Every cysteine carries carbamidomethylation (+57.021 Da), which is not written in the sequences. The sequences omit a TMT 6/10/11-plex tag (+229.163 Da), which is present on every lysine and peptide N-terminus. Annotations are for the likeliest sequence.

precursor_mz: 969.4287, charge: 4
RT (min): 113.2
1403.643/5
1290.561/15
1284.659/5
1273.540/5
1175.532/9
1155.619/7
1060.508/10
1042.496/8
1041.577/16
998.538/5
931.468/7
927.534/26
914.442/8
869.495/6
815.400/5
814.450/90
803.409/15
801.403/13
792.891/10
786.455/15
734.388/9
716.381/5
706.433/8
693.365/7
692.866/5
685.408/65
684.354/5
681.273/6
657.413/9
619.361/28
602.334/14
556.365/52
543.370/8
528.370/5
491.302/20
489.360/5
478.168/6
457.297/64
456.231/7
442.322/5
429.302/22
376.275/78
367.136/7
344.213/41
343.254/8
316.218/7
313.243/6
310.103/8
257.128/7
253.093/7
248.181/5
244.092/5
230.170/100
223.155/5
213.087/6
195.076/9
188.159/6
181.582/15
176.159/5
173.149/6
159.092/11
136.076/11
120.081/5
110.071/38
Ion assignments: 110.071 (imm(H)) | 120.081 (imm(F)) | 159.092 (imm(W)) | 230.170 (whole tag) | 244.092 (internal NE) | 253.093 (internal DH) | 316.218 (a1) | 344.213 (b1) | 367.136 (internal NDH) | 376.275 (y1) | 429.302 (a2) | 457.297 (b2) | 491.302 (y2) | 528.370 (a3) | 556.365 (b3) | 602.334 (y3-NH3) | 619.361 (y3) | 657.413 (a4) | 685.408 (b4) | 716.381 (y4-H2O) | 734.388 (y4) | 786.455 (a5) | 803.409 (y5-H3PO4) | 814.450 (b5) | 927.534 (b6) | 931.468 (y6-H3PO4) | 1041.577 (b7) | 1060.508 (y7-H3PO4) | 1155.619 (b8) | 1175.532 (y8-H3PO4) | 1284.659 (b9) | 1290.561 (y9-H3PO4) | 1403.643 (y10-H3PO4)
Candidate peptides:
1. NIVEELNNEM(ox)DFWQNDHIDDEQS(ph)DQDK (prob. 98%)
Mods: oxidation on M10 and phosphorylation on S23; From protein: DUF726-domain-containing protein (PF3D7_1205900, Q8I5Y6); Residues: 351-377; Species: Plasmodium falciparum; Observed mass: 3873.686 Da; Residues the ladder does not order: M10-S23

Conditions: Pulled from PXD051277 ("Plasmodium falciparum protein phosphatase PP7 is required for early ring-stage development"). Sample species: Plasmodium falciparum 3D7. Sample details: strain: 3D7 DiCre PP7-HA:loxP; material: schizonts (saponin-lysed parasite pellet); medium: RPMI 1640 with Albumax II in human erythrocytes; extract: SMOAC phosphopeptide enrichment, basic reversed-phase fractionation; tmt channels: vehicle (DMSO) vs rapamycin-induced PP7 disruption, 5 each; fraction: fraction 4. Protease: trypsin. The mass spectrometer used was Orbitrap Eclipse, with HCD as the fragmentation method.